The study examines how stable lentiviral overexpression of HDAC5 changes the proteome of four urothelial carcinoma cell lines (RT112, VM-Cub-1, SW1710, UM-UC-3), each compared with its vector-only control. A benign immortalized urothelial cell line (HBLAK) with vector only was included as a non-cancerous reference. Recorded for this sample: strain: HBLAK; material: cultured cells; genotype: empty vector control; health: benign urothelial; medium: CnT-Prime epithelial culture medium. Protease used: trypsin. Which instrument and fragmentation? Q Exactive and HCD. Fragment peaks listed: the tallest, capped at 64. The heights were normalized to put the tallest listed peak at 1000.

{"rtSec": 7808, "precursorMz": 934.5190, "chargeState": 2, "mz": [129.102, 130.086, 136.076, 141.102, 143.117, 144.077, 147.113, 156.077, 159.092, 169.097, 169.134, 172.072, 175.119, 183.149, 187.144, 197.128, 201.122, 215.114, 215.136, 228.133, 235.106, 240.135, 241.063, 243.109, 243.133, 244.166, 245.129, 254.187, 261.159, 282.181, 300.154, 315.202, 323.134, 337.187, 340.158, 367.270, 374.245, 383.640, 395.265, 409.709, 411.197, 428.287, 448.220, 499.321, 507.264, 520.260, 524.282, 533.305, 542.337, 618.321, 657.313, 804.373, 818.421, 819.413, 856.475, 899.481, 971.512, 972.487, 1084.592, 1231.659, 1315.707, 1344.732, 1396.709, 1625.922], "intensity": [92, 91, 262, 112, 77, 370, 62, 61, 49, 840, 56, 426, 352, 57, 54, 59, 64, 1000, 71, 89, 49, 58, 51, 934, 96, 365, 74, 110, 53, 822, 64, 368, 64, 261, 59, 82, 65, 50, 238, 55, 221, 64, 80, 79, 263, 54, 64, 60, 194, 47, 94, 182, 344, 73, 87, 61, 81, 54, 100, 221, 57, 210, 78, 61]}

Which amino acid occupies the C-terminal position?
Lysine, written K.

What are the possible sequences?
1. (cam)-NAPAIIFIDELDAIAPK (high)

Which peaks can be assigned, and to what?
129.102 [y1-H2O], 130.086 [y1-NH3], 141.102 [int AP-CO], 144.077 [a1], 147.113 [y1], 169.097 [int AP], 172.072 [b1], 215.114 [a2], 240.135 [int APA], 243.109 [b2], 243.133 [int EL], 244.166 [y2], 261.159 [int IF], 282.181 [int PAI], 300.154 [int LDA], 315.202 [y3], 323.134 [b3-NH3], 340.158 [b3], 374.245 [int IIF], 395.265 [int PAII], 411.197 [b4], 428.287 [y4], 499.321 [y5], 507.264 [b5-NH3], 524.282 [b5], 542.337 [int PAIIF], 856.475 [y8], 971.512 [y9], 1084.592 [y10], 1231.659 [y11], 1344.732 [y12], 1625.922 [y15]

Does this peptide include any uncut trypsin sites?
Zero.